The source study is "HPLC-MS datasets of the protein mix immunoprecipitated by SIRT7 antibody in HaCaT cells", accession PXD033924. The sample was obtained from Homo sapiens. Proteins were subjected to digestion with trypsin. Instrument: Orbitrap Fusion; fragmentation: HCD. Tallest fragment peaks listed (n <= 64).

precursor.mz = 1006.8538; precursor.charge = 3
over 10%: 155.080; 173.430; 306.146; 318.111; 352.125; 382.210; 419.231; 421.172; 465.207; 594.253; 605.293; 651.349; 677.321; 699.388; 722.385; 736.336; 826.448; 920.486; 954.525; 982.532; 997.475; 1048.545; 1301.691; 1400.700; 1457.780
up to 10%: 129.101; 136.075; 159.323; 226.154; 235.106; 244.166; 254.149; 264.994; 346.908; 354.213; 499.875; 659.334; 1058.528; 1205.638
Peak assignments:
y1-H2O 129.101
immonium Y 136.075
internal-GP 155.080
y2-H2O 226.154
internal-AY 235.106
y2 244.166
internal-GVP 254.149
internal-AYA 306.146
b3 318.111
internal-PGVGA 382.210
internal-AYAL 419.231
internal-DAYA 421.172
y13²⁺ 651.349
y6 722.385
b7 736.336
y8 920.486
y10 1048.545
y13 1301.691
y15 1457.780
First choice: MDAYALAPYAGAGPLVGVPGVGAPTPFSFPK (probable)
Monoisotopic mass: 3017.5361 Da
Matched intensity: 62%
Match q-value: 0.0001
Protein match: Protein FAM83H (FAM83H, Q6ZRV2)
Protein positions: 294-324
Taxon: Homo sapiens
Measured neutral mass: 3017.540 Da
Stretches of unproven order: M1-A3, Y4-A7, P8-V16, G17-V18, P19-V21, G22-A23, P24-T25, P26-F29, P30-K31